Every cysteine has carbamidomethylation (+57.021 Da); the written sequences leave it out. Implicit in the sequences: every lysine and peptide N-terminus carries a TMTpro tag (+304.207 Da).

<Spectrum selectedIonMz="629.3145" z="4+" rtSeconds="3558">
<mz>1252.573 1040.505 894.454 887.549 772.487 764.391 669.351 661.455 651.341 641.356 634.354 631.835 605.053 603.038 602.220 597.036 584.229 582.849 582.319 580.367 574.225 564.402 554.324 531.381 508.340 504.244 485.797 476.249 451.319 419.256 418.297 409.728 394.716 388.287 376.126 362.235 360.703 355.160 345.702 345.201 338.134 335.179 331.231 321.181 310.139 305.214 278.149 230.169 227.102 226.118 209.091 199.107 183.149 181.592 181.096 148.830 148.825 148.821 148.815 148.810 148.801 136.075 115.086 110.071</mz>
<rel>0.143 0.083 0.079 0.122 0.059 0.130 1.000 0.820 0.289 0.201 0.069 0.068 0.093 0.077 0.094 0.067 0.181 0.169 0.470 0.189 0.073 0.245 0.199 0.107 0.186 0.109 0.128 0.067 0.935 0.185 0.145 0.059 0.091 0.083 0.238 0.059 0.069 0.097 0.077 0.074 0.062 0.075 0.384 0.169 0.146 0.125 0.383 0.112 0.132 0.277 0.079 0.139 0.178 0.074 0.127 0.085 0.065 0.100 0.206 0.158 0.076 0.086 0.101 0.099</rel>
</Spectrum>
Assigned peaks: y1 +K at 451.319, y2 +L at 564.402, y3 +P at 661.455, y3++ at 331.231, y5 +PE at 887.549, y8++ +PPT(ph) at 631.835, b1 +G at 362.235, b2 +G at 419.256, b3 +Y at 582.319, b4 +S at 669.351, b6 +PQ at 894.454, b10 at 1252.573, y4-H2O at 772.487, y6-H3PO4++ at 485.797, y8-H3PO4++ at 582.849, b4-H2O at 651.341, a3 at 554.324, a4 at 641.356, PE-CO internal at 199.107, PE-H2O internal at 209.091, PQ internal at 226.118, PE internal at 227.102, DPP internal at 310.139, PQE internal at 355.160, PPT(ph) internal at 376.126, PQEGGD internal at 584.229, PPT(ph)PE internal at 602.220, immonium Y at 136.075, intact tag at 305.214
Possible sequences:
- GGYSPQEGGDPPT(ph)PEPLK: almost certain, 99%
Chemical formula: C96[13C]14H171N22[15N]4O38P
Precursor error: -1.9 ppm
Bonds covered: 10 of 17
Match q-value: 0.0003

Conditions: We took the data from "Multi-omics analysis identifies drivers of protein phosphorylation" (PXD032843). The sample analysed here came from Mus musculus. Experimental condition: strain: Collaborative Cross strains (mixed in multiplex); material: heart; treatment: fasted 6 hours; extract: Fe-NTA phosphopeptide enrichment; multiplexed samples: male and female mice of 58 Collaborative Cross strains plus pooled reference. Peptides were produced with trypsin as the protease. Ions fragmented via HCD.